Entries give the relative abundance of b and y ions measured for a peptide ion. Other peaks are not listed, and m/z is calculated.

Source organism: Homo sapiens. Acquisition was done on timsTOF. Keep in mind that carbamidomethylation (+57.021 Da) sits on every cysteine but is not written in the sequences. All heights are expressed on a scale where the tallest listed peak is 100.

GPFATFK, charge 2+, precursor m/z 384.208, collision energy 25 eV
294.181 66 y2
373.187 100 b4
395.229 53 y3
466.266 52 y4
613.334 33 y5

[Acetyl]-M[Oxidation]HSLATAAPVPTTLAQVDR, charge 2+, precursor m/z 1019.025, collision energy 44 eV
414.144 90 b3
517.273 97 y4
527.228 53 b4
598.265 100 b5
699.313 57 b6
770.350 68 b7
841.387 82 b8
1000.542 72 y9
1037.508 68 b10
1196.663 57 y11
1267.700 83 y12
1336.657 36 b13
1338.738 42 y13

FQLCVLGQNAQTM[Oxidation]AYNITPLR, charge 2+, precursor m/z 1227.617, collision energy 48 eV
385.256 72 y3
486.303 34 y4
599.388 100 y5
648.317 54 b5
1360.668 18 b12

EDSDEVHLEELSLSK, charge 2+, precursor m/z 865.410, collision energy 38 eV
347.229 66 y3
434.261 84 y4
576.178 81 b5
675.247 42 b6
676.388 58 y6
805.430 100 y7
812.306 57 b7
918.514 60 y8
925.390 57 b8
1055.573 82 y9
1154.642 95 y10

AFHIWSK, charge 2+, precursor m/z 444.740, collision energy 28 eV
219.113 100 b2
234.145 45 y2
356.172 31 b3
420.224 79 y3
469.256 53 b4
533.308 63 y4
655.335 31 b5
670.367 64 y5
742.367 32 b6
817.436 29 y6

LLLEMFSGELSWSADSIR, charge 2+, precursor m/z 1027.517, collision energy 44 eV
340.259 29 b3
561.299 100 y5
600.343 55 b5
648.331 29 y6
747.411 26 b6
834.410 30 y7
834.443 20 b7
1034.526 33 y9
1133.591 27 b10
1220.591 24 y11
1220.623 31 b11
1307.623 23 y12
1454.691 25 y13

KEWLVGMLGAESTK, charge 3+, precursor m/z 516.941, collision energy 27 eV
258.145 13 b2
328.692 45 b5 2+
335.193 18 y3
357.203 24 b6 2+
418.713 13 y8 2+
444.224 13 b3
464.235 55 y4
535.272 11 y5
557.308 20 b4
592.294 100 y6
656.377 31 b5
701.855 21 b13 2+
705.378 44 y7
713.398 30 b6
836.418 15 y8
844.439 24 b7
893.440 28 y9
957.523 24 b8
1014.544 11 b9

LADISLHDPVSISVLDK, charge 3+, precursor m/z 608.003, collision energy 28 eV
300.155 17 b3
375.224 29 y3
381.224 38 y7 2+
474.292 43 y4
531.285 15 b10 2+
561.324 21 y5
574.801 13 b11 2+
674.408 13 y6
705.385 30 y13 2+
761.440 36 y7
761.927 26 y14 2+
819.441 27 y15 2+
854.959 100 y16 2+
865.441 20 b8
957.562 17 y9
1061.563 18 b10
1072.589 20 y10
1148.595 26 b11
1209.647 13 y11

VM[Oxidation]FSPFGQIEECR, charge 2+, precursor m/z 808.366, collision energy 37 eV
247.111 43 b2
335.150 36 y2
394.180 21 b3
464.192 31 y3
481.212 100 b4
578.264 18 b5
593.235 26 y4
706.319 41 y5
725.333 24 b6
782.354 9 b7
834.377 16 y6
891.399 24 y7
910.413 16 b8
1023.497 13 b9
1038.467 13 y8
1135.520 33 y9
1152.539 17 b10
1222.552 29 y10
1281.582 27 b11
1369.620 41 y11

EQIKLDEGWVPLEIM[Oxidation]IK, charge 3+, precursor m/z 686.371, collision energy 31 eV
407.232 39 y3
430.252 100 y7 2+
479.786 46 y8 2+
550.275 46 b9 2+
599.809 41 b10 2+
612.372 18 b5
648.335 29 b11 2+
649.359 33 y5
727.398 24 b6
762.443 29 y6
856.441 36 b7
859.496 34 y7
900.502 23 y15 2+
913.463 28 b8
958.564 49 y8
1099.542 24 b9
1144.643 19 y9
1198.610 46 b10

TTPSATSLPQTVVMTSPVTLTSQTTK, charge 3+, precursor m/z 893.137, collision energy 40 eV
248.160 38 y2
300.155 25 b3
458.225 24 b5
538.303 56 y10 2+
559.272 39 b6
564.299 30 y5
581.819 93 y11 2+
632.343 27 y12 2+
646.304 29 b7
665.346 22 y6
697.863 68 y13 2+
747.398 100 y14 2+
759.388 21 b8
778.430 46 y7
856.441 13 b9
879.478 61 y8
960.011 36 y18 2+
978.547 26 y9
984.500 47 b10
1016.553 59 y19 2+
1060.069 29 y20 2+
1075.599 56 y10
1085.547 32 b11
1162.631 18 y11
1184.616 20 b12
1238.154 39 y24 2+
1263.679 50 y12
1283.684 12 b13
1394.720 17 y13
1493.788 17 y14

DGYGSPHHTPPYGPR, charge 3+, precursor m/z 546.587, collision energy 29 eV
329.193 69 y3
336.119 98 b3
343.685 100 y6 2+
393.140 60 b4
394.208 83 y7 2+
480.173 74 b5
531.267 98 y9 2+
579.794 78 y10 2+
589.309 54 y5
651.821 76 y12 2+
686.362 53 y6
733.352 60 y13 2+
787.410 35 y7
851.343 58 b8
924.469 55 y8
952.391 40 b9
1061.528 78 y9

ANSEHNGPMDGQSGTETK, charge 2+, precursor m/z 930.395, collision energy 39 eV
377.203 68 y3
539.221 68 b5
622.304 44 y6
653.264 78 b6
807.384 38 y8
922.411 100 y9
1053.405 60 b10
1150.505 29 y11